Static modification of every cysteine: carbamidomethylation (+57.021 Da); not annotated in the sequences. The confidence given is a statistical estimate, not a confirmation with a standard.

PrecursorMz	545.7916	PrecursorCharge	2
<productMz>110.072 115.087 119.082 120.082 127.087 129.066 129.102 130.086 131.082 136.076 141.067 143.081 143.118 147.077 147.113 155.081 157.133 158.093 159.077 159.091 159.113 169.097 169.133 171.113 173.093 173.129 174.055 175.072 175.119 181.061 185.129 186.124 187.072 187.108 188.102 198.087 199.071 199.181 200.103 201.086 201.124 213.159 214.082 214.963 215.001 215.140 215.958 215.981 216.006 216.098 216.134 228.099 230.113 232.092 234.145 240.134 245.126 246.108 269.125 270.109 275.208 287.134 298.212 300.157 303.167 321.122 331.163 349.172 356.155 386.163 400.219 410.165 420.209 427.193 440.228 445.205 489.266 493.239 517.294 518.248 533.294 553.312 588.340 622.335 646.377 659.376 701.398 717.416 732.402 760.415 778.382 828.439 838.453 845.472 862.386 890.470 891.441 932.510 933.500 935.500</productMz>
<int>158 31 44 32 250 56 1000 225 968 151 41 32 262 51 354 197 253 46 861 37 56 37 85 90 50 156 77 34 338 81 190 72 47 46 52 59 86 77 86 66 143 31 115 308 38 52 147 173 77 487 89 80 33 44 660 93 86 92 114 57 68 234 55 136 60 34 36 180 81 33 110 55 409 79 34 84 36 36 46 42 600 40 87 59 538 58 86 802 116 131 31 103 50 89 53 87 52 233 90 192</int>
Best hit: SASQAIIADSK [0.99]
Chemical formula: C45H79N13O18
Error: +1.9 ppm
Intensity explained: 62%
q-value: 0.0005
Protein's organism: Brachypodium distachyon
Assignments:
147.113,y1
234.145,y2
349.172,y3
420.209,y4
533.294,y5
646.377,y6
717.416,y7
845.472,y8
932.510,y9
159.077,b2
246.108,b3
445.205,b5
129.102,y1-H2O
130.086,y1-NH3
216.134,y2-H2O
331.163,y3-H2O
828.439,y8-NH3
141.067,b2-H2O
228.099,b3-H2O
356.155,b4-H2O
427.193,b5-H2O
131.082,a2
157.133,internal AI-CO
185.129,internal AI
187.072,internal AD
188.102,internal SQ-CO
198.087,internal SQ-H2O
200.103,internal QA
216.098,internal SQ
269.125,internal ASQ-H2O
287.134,internal ASQ
298.212,internal AII
300.157,internal IAD
400.219,internal SQAI

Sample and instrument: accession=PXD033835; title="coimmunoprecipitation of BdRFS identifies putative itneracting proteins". Taxon: Brachypodium distachyon. Co-IP eluates run briefly on 12.5% SDS-PAGE, excised as single band, reduced, alkylated, in-gel trypsin digested; nanoLC on C18 PepMap 25 cm, 30 min gradient; Q Exactive HF-X top-15 DDA with HCD. Recorded for this sample: material: leaf; health: healthy; extract: co-immunoprecipitation eluate, in-gel trypsin digest. The peptides result from digestion with trypsin. Fragment peaks have been charge-reduced to 1+ wherever their charge could be determined.